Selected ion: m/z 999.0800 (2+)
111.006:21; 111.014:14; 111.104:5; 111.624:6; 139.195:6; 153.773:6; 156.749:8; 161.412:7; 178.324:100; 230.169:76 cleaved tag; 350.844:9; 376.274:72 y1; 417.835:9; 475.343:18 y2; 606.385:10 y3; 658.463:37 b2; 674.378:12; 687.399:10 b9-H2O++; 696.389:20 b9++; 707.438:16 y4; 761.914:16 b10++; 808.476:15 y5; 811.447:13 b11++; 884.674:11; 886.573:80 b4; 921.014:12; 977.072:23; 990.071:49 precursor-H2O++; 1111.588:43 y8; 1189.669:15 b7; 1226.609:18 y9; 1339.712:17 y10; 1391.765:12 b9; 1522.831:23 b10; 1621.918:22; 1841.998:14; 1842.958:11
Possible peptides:
1. (+229.16)-AK(+229.16)LDSSETTMVK(+229.16) (0.99)
Chemical formula: C78[13C]12H156N17[15N]3O27S | Calculated monoisotopic mass: 1996.1483 Da | Matched intensity: 65% | Bonds covered: 8 of 11 | From protein: SUMO-activating enzyme subunit 1 (SAE1, Q9UBE0) | Residues: 197-208 | Neutral mass: 1996.145 Da

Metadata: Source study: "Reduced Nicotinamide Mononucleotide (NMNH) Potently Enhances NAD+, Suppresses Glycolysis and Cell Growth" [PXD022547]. The sample was taken from Homo sapiens. Conditions of this sample: material: cultured cells. Peptides were produced with trypsin as the protease. Instrument = Orbitrap Fusion Lumos; fragmentation = HCD.